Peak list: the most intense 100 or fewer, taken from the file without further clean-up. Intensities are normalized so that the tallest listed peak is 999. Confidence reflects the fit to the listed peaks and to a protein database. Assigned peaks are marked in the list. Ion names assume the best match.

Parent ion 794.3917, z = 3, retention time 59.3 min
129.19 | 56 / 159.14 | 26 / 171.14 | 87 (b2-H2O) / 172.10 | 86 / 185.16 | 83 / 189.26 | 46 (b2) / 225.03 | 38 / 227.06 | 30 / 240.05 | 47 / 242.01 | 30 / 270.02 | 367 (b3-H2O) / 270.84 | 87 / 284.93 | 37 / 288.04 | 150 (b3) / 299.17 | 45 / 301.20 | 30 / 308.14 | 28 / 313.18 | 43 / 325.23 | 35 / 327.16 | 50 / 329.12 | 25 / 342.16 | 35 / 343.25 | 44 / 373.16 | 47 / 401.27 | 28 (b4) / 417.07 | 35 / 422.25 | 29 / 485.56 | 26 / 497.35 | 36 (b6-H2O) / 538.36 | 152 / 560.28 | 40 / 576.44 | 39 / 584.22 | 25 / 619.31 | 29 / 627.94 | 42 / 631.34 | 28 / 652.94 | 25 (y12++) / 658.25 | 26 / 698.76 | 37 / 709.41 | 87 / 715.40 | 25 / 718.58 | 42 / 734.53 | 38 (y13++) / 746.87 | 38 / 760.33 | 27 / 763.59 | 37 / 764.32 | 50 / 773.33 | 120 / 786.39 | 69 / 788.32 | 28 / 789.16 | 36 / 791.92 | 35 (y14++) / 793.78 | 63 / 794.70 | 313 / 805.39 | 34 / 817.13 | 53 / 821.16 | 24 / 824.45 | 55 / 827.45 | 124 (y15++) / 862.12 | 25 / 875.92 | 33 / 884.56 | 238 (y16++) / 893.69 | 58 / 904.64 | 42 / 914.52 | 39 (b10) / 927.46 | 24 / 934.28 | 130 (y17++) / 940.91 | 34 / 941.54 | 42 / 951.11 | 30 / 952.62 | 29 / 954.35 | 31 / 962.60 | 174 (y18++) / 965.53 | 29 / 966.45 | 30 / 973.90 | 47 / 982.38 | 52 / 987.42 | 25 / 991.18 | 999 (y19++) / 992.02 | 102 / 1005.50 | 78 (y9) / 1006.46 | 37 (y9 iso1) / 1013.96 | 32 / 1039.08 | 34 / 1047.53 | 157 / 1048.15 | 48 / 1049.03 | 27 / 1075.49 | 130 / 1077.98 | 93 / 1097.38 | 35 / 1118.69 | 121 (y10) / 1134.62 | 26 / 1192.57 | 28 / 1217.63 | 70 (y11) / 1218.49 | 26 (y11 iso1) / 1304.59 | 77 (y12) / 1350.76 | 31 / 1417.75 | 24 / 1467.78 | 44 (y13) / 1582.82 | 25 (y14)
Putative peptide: STVIGGVNADYSVLTDKDEAGNR
Reliability: 99%
Chemical formula: C99H161N29O39
Theoretical neutral mass: 2380.1506 Da
Precursor mass error: +1.1 ppm
Organism: Methylorubrum extorquens
Precursor neutral mass: 2380.153 Da

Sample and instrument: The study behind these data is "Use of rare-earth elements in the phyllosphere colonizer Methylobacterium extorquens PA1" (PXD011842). The sample was obtained from Methylorubrum extorquens PA1. Conditions of this sample: strain: PA1; material: bacterial cells. Digestion was done with trypsin. Tandem mass spectra were obtained on Orbitrap Fusion by means of HCD fragmentation. Fragments were measured at unit resolution, so match them within 0.5 m/z.